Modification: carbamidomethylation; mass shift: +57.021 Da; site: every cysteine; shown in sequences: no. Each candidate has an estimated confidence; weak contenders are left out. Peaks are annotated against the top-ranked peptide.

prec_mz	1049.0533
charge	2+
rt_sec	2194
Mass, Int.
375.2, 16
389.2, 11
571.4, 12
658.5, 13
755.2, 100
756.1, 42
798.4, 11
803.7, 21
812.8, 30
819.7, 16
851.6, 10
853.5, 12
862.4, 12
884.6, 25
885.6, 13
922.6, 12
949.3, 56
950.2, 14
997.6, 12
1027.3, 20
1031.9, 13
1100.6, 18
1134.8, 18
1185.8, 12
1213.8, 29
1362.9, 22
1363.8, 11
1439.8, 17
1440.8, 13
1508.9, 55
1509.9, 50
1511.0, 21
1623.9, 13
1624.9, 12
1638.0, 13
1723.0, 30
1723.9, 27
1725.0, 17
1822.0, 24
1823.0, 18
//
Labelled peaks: 375.2 -> y3+; 658.5 -> y6+; 884.6 -> y8+; 997.6 -> y9+; 1508.9 -> y14+; 755.2 -> y14++; 1638.0 -> y15+; 819.7 -> y15++; 949.3 -> y17++; 1100.6 -> b10+; 1213.8 -> b11+; 1439.8 -> b13+; 1623.9 -> b15+; 1723.0 -> b16+; 1822.0 -> b17+; 571.4 -> b5-H2O+; 1185.8 -> a11+; 885.6 -> y8+ iso1; 1440.8 -> b13+ iso1; 1509.9 -> y14+ iso1; 1624.9 -> b15+ iso1; 1723.9 -> b16+ iso1; 1823.0 -> b17+ iso1
Match: TVCVEPGSNRLPEALVVEK
Estimated probability: 99%
Modified residues: only the fixed ones | Molecular formula: C90H153N25O30S | Theoretical neutral mass: 2096.0936 Da | Mass error: -0.7 ppm | Matched intensity: 67% | Cleavages seen: 9 of 18 | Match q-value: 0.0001 | Organism: Trypanosoma brucei

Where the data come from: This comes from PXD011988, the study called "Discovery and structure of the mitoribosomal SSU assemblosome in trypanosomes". Sample: Trypanosoma brucei brucei TREU927. Experimental condition: strain: TREU927; material: affinity-purified mitoribosomal small subunit assembly intermediate. Proteolysis was carried out with trypsin. Data acquired on LTQ Orbitrap Elite. Fragment tolerance: 0.5 m/z.